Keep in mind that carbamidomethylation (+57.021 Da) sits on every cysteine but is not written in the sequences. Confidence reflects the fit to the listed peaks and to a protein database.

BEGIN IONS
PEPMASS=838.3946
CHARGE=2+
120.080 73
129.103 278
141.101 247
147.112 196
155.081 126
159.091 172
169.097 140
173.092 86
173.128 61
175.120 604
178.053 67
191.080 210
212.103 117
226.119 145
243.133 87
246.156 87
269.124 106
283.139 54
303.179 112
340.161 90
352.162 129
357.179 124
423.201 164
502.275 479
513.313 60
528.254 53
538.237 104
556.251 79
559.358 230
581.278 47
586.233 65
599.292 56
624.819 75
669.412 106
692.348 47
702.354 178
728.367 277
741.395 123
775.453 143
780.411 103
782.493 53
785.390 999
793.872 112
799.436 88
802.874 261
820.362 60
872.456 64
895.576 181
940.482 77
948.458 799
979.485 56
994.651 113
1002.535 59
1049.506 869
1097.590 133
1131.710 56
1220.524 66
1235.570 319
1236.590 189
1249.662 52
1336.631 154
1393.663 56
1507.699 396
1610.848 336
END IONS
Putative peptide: APGGGTWTYGPEGAAQR
Confidence: 99%
Formula: C73H106N22O24
Monoisotopic mass: 1674.7750 Da
Share of listed intensity explained: 61%
Backbone bonds with an ion: 13 of 16
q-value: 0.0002
Source protein: TIGR03084 family protein (SRIMR7_15875, A0ABY3Z5B6)
Protein's organism: Streptomyces rimosus
Residues the ladder does not order: P11-E12, G13-A15
Explained peaks: y1 175.120 | y2 303.179 | y5 502.275 | y7 728.367 | y8 785.390 | y9 948.458 | y10 1049.506 | y11 1235.570 | y12 1336.631 | y13 1393.663 | y15 1507.699 | y16²⁺ 802.874 | b2 169.097 | b3 226.119 | b4 283.139 | b5 340.161 | y16-H2O²⁺ 793.872 | b6-H2O 423.201 | a2 141.101 | int. PG 155.081 | int. PGG 212.103 | int. PGGG 269.124 | int. PGGGTW 556.251 | immonium W 159.091

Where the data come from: Source species: Streptomyces rimosus subsp. rimosus. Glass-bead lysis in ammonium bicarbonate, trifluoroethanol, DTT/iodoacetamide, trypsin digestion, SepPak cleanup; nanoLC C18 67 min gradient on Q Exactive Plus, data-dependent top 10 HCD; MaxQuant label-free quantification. Conditions of this sample: material: cells. Proteins were digested with trypsin. Fragment peaks have been charge-reduced to 1+ wherever their charge could be determined.